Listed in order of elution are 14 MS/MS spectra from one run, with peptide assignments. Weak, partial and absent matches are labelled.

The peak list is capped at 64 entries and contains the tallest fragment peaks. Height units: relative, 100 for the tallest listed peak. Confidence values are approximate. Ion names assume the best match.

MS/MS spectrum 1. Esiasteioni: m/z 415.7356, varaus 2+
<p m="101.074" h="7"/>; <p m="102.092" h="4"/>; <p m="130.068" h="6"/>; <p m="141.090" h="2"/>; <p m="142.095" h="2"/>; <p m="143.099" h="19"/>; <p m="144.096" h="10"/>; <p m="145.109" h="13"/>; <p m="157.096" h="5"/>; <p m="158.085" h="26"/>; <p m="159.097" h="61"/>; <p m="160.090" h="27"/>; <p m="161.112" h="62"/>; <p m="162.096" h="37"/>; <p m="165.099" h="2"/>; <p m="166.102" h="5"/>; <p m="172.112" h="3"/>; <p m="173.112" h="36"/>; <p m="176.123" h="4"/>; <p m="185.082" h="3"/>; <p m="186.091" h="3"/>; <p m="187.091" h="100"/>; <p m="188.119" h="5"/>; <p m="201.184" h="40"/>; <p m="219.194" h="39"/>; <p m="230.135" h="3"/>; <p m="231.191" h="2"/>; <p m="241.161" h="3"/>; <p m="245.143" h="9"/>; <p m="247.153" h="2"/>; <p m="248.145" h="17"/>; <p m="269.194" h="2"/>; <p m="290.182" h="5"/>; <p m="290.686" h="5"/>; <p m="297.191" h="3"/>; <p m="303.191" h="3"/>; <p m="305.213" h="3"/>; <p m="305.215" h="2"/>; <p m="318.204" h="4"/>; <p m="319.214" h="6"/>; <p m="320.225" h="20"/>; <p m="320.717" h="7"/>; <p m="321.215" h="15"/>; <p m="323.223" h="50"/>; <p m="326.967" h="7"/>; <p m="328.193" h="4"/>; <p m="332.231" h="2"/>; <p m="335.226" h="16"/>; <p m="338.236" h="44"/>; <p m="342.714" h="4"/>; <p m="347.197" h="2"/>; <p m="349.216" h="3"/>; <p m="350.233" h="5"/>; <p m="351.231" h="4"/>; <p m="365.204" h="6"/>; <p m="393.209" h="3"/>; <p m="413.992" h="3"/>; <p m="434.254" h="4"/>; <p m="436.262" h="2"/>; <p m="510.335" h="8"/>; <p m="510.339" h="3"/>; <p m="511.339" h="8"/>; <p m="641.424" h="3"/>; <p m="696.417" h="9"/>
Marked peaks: nothing assigned
Peptide call: none found
Neutral mass: 829.457 Da

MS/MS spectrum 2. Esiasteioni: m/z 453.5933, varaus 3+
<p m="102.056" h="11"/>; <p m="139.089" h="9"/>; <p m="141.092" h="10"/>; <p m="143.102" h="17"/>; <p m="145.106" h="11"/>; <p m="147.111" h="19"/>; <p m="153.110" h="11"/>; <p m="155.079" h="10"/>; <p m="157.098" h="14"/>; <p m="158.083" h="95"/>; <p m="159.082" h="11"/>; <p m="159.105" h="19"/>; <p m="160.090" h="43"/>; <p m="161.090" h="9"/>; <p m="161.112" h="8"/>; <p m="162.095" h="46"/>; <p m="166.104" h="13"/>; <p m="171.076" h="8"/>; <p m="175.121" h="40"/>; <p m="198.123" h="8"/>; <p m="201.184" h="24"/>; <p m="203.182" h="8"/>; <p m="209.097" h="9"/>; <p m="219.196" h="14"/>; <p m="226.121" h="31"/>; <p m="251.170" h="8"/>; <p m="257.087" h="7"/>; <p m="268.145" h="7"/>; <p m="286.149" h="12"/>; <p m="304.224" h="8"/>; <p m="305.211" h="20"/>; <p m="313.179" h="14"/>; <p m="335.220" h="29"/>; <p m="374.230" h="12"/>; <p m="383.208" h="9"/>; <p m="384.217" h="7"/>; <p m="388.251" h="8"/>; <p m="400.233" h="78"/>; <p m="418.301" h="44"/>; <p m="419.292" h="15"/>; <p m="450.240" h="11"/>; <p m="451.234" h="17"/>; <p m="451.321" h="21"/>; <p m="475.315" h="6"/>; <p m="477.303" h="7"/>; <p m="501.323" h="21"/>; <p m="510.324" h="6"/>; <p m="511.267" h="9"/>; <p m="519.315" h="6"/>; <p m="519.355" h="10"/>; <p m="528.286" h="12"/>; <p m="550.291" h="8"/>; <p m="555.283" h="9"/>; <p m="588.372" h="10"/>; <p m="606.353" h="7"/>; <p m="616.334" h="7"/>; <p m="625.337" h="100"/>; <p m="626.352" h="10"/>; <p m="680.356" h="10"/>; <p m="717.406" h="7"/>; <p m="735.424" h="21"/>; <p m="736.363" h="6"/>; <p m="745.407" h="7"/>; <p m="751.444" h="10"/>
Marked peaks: nothing assigned
Peptide call: unknown
Neutral mass: 1357.758 Da

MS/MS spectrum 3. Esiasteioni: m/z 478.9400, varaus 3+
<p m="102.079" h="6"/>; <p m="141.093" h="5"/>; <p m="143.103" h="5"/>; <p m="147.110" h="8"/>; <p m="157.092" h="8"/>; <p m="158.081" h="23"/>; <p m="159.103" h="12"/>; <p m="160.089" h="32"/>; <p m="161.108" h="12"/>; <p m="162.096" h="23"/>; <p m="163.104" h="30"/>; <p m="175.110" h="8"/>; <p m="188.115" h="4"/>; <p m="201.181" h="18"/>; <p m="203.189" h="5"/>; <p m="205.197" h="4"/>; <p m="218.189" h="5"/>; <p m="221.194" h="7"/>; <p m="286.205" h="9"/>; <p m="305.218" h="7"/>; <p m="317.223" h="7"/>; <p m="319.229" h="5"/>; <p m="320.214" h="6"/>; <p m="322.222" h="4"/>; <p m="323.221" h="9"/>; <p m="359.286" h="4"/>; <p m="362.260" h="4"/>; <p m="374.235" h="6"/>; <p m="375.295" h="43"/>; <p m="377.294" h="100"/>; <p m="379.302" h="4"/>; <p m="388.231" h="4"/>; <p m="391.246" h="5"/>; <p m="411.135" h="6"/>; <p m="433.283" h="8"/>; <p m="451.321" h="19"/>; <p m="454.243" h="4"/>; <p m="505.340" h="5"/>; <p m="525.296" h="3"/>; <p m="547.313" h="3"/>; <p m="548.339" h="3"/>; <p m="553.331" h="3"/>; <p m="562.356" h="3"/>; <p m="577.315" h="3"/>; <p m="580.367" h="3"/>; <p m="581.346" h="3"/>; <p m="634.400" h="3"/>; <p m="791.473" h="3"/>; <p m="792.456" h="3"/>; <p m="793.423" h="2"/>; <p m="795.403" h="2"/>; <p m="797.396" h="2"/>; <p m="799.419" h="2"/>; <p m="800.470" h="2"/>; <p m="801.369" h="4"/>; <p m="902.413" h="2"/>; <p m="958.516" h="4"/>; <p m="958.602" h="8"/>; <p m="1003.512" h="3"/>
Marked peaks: nothing assigned
Peptide call: unassigned
Neutral mass: 1433.798 Da

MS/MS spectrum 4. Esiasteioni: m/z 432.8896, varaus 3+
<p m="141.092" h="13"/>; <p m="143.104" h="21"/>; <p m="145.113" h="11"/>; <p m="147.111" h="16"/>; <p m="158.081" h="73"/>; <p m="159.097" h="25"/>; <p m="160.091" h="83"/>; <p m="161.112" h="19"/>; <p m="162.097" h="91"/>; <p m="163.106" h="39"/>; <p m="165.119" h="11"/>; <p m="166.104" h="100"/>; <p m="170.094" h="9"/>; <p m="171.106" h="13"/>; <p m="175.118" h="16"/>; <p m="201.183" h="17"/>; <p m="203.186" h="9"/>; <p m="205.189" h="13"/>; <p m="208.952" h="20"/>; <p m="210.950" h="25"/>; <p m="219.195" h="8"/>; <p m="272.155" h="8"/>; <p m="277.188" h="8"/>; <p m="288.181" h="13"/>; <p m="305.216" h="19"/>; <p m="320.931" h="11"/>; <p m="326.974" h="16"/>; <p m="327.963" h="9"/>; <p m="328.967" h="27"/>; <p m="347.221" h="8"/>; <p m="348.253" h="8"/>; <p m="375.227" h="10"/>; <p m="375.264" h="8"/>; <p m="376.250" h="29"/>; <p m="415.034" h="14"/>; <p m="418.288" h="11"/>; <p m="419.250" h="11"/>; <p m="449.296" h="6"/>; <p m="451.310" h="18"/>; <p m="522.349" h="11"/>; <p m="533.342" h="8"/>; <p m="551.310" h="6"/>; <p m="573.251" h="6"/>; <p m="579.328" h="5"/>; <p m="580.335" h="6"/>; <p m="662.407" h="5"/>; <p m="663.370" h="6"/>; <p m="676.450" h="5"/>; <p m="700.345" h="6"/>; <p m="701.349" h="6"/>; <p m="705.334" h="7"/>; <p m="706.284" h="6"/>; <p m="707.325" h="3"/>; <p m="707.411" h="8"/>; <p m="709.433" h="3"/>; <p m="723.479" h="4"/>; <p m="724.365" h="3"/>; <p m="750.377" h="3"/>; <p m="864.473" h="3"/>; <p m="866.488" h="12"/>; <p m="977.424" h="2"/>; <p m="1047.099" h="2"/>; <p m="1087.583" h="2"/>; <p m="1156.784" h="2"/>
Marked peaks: nothing assigned
Peptide call: unidentified
Neutral mass: 1295.647 Da

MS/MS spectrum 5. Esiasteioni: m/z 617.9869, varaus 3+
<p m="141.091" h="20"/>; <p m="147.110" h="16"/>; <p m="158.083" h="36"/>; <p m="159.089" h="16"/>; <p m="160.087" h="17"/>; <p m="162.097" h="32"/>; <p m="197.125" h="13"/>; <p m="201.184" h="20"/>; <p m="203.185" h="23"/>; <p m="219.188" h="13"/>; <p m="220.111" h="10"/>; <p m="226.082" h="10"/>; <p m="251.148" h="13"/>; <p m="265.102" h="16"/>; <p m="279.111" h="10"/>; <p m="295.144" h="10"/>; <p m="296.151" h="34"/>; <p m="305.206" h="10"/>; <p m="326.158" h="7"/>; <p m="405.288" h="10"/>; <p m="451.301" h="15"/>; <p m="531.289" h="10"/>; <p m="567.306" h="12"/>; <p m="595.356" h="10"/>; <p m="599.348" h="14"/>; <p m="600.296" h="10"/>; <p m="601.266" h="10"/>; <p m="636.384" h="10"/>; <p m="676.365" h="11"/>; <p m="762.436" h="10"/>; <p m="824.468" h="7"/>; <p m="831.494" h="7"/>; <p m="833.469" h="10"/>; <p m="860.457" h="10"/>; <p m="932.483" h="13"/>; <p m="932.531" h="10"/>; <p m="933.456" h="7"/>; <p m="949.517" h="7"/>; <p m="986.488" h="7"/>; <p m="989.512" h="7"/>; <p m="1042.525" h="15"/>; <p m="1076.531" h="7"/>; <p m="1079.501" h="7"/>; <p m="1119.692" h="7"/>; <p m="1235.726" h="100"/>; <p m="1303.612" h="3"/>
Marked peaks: nothing assigned
Peptide call: unknown
Neutral mass: 1850.939 Da

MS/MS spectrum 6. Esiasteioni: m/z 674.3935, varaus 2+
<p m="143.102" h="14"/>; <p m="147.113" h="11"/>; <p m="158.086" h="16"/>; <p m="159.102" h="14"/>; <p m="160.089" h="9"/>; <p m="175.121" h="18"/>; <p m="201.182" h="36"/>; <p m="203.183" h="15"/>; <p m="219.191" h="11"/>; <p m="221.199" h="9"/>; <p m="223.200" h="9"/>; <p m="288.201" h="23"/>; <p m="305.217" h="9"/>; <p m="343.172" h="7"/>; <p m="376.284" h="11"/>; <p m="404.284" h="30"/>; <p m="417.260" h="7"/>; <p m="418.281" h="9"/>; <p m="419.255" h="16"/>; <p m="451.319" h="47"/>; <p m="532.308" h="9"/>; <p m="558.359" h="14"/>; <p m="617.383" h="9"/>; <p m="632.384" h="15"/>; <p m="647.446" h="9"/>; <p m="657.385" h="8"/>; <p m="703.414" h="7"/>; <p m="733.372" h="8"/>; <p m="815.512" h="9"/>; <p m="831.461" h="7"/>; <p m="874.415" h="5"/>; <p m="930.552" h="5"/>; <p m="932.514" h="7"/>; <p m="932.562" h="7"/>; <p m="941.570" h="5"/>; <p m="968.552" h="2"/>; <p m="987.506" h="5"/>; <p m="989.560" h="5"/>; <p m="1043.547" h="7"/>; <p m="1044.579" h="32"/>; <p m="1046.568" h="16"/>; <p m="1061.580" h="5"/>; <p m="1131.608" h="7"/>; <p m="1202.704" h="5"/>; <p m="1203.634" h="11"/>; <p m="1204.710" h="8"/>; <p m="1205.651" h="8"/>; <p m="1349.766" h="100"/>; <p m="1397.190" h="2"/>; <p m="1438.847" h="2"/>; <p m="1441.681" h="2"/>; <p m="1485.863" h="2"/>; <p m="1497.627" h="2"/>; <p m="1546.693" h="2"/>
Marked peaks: nothing assigned
Peptide call: none found
Neutral mass: 1346.772 Da

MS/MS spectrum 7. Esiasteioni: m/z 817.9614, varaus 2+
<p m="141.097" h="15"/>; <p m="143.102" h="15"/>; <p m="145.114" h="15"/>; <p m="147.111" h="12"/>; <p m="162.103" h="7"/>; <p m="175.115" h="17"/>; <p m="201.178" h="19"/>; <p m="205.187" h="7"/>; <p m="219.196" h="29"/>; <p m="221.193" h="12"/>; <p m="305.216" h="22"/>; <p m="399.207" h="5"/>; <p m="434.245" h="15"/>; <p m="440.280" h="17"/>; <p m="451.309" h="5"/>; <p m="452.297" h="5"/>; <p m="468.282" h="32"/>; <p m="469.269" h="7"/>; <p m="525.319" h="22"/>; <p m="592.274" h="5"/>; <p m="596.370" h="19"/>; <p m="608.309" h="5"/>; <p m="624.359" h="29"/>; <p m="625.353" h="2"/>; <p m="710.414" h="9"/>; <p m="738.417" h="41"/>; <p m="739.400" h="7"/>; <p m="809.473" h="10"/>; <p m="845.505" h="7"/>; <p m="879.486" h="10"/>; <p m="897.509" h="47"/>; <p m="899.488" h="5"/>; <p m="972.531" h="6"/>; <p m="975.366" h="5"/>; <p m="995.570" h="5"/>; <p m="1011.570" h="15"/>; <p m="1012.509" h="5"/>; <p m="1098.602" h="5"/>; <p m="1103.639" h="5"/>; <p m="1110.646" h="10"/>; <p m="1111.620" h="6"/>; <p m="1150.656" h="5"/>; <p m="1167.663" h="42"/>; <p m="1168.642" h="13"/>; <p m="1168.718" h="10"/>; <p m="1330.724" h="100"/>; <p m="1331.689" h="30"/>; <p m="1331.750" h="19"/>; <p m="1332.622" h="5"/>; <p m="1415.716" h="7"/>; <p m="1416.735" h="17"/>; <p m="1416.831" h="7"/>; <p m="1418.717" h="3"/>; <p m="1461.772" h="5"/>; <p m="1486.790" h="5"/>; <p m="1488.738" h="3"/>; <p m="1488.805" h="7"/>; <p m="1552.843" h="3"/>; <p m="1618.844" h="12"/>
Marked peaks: 434.245 [y4], 1011.570 [y10], 1110.646 [y11], 1167.663 [y12], 468.282 [b1], 738.417 [b4], 972.531 [b7-NH3], 440.280 [a1], 305.216 [intact tag]
Peptide call: [iTRAQ8plex]-YGVNPGPIVGTTR
Assignment confidence: 90%
Chemical formula: C66[13C]7H119N20[15N]O21
Error: -0.7 ppm
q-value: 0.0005
Neutral mass: 1633.908 Da

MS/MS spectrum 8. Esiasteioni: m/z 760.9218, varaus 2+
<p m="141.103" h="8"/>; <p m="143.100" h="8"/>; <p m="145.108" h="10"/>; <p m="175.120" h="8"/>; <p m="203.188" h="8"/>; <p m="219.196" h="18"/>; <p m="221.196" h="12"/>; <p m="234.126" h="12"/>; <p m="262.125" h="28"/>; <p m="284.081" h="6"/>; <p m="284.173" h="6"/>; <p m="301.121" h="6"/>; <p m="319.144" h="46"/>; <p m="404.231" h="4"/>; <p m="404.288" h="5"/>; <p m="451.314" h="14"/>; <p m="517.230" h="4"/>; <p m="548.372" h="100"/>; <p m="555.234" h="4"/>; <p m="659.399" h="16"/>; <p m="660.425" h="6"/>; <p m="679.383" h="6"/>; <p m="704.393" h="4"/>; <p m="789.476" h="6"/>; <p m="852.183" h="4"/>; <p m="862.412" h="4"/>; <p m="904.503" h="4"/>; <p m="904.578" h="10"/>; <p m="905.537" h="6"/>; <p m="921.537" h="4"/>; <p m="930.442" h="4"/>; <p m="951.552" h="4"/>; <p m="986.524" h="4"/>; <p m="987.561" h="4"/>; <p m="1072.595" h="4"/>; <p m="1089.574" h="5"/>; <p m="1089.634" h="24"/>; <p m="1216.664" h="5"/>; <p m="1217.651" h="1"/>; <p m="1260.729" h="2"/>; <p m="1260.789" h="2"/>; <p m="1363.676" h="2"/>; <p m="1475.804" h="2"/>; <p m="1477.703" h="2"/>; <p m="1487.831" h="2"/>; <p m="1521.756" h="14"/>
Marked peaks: nothing assigned
Peptide call: unidentified
Neutral mass: 1519.829 Da

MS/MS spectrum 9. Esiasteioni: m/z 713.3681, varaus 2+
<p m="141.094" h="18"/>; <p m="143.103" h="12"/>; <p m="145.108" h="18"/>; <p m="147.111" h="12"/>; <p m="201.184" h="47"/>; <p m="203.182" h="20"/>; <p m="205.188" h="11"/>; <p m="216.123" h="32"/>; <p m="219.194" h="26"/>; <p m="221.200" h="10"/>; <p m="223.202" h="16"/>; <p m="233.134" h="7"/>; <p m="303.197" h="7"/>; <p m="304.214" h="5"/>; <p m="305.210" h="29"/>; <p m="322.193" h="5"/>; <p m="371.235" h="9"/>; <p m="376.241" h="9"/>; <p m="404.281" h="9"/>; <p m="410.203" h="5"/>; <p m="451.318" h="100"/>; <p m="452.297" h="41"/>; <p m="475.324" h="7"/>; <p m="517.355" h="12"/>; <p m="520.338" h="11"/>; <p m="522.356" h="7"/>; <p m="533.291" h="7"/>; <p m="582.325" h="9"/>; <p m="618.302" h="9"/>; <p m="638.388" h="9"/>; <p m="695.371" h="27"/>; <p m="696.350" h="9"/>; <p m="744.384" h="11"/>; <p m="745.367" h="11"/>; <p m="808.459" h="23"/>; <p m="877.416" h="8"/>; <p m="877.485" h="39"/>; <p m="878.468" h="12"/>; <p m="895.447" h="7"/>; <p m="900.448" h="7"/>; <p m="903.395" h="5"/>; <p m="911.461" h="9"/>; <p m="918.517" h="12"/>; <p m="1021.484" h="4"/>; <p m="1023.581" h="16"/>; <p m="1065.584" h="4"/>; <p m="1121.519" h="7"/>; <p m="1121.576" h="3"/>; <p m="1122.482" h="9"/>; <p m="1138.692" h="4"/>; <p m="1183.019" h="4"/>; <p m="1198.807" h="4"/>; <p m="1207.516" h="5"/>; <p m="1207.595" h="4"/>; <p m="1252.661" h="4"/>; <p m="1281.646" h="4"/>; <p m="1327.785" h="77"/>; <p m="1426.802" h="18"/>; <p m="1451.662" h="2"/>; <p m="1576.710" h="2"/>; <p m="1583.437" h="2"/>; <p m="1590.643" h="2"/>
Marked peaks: nothing assigned
Peptide call: unassigned
Neutral mass: 1424.722 Da

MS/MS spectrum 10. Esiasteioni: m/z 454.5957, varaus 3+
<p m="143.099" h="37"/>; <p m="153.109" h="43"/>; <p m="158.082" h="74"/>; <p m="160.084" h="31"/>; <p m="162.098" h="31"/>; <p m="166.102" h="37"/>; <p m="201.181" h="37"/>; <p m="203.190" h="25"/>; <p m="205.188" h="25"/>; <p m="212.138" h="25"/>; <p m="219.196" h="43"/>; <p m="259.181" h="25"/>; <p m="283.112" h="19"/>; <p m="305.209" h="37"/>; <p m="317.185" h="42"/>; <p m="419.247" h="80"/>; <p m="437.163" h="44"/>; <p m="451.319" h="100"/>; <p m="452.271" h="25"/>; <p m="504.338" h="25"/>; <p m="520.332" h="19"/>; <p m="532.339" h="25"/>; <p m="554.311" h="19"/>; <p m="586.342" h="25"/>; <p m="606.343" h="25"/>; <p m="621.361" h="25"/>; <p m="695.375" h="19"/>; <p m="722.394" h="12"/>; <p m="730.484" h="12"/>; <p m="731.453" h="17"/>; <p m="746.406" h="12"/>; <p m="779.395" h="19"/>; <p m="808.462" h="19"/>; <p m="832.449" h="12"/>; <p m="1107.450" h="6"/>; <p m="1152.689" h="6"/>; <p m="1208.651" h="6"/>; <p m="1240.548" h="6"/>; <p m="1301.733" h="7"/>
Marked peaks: nothing assigned
Peptide call: not identified
Neutral mass: 1360.765 Da

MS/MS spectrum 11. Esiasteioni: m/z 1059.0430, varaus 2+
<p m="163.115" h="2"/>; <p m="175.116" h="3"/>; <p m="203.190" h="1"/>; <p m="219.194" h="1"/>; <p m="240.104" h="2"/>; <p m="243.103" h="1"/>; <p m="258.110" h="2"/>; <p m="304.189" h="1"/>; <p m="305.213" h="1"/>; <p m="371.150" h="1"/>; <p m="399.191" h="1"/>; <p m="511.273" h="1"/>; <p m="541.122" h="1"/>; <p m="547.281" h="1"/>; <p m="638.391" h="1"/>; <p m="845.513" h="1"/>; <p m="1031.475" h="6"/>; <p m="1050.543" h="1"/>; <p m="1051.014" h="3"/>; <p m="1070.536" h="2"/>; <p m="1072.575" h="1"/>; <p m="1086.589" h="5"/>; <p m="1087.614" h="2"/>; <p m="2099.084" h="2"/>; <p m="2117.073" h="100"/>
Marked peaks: nothing assigned
Peptide call: no reliable match
Neutral mass: 2116.071 Da

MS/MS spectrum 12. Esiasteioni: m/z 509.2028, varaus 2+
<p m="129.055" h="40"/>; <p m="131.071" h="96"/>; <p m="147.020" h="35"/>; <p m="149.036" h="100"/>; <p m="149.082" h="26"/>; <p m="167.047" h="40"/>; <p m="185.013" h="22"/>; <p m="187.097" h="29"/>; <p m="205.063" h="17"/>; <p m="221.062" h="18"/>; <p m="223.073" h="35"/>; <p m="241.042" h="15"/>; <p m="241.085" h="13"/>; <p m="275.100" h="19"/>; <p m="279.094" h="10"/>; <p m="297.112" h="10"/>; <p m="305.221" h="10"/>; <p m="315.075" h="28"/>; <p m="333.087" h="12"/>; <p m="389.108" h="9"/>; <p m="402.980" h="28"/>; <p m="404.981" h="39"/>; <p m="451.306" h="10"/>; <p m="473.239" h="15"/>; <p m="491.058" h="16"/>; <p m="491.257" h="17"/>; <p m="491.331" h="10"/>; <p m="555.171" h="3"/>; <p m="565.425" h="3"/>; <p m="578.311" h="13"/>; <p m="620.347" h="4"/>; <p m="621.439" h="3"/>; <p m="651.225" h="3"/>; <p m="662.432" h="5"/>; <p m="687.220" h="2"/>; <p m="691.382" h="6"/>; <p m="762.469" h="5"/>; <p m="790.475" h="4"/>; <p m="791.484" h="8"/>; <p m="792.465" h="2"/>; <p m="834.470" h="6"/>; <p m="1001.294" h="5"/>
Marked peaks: nothing assigned
Peptide call: no reliable match
Neutral mass: 1016.391 Da

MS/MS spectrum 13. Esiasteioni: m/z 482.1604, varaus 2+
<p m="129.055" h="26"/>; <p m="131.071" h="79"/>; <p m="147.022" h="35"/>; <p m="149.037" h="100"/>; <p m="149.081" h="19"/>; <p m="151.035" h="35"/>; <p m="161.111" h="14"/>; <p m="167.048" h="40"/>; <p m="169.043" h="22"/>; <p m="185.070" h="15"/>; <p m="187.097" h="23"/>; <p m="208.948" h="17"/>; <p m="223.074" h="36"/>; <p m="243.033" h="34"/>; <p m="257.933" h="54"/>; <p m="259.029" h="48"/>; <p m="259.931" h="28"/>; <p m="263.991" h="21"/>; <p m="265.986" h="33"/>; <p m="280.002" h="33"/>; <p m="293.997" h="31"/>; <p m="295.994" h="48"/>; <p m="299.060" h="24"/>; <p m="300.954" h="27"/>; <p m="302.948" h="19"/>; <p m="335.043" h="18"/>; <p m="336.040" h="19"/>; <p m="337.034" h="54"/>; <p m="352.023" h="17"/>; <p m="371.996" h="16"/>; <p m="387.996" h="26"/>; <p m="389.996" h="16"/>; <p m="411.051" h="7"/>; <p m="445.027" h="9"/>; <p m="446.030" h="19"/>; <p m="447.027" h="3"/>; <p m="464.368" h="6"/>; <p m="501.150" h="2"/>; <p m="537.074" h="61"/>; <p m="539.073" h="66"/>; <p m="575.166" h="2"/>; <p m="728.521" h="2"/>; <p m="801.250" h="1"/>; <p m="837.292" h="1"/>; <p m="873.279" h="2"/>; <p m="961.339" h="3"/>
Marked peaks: nothing assigned
Peptide call: unidentified
Neutral mass: 962.306 Da

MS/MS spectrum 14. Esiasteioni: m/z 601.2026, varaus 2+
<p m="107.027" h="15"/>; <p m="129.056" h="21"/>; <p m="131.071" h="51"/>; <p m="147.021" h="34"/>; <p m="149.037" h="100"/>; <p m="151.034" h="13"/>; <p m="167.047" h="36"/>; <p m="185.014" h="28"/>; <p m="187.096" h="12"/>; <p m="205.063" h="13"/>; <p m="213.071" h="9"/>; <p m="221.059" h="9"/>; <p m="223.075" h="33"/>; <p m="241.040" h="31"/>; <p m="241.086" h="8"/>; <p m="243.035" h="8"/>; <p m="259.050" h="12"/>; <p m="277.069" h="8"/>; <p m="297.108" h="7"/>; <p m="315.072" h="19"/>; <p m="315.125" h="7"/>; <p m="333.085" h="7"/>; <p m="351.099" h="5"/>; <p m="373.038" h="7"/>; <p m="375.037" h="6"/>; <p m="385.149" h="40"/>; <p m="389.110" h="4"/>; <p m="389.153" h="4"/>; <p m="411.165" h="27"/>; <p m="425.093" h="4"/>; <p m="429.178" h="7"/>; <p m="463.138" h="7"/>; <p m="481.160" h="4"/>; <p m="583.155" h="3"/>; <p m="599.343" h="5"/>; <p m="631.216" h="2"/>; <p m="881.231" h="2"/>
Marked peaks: nothing assigned
Peptide call: no reliable match
Neutral mass: 1200.391 Da

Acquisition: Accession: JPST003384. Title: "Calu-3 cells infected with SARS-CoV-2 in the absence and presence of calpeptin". Sample source (organism): Homo sapiens. Cell lysate proteins digested and fractionated (apparently cation exchange, CEX fractions); 85 min LC gradient on a TripleTOF 5600. Conditions of this sample: strain: Calu-3; material: cells. Proteolytic enzyme: trypsin. Acquisition instrument: TripleTOF 5600.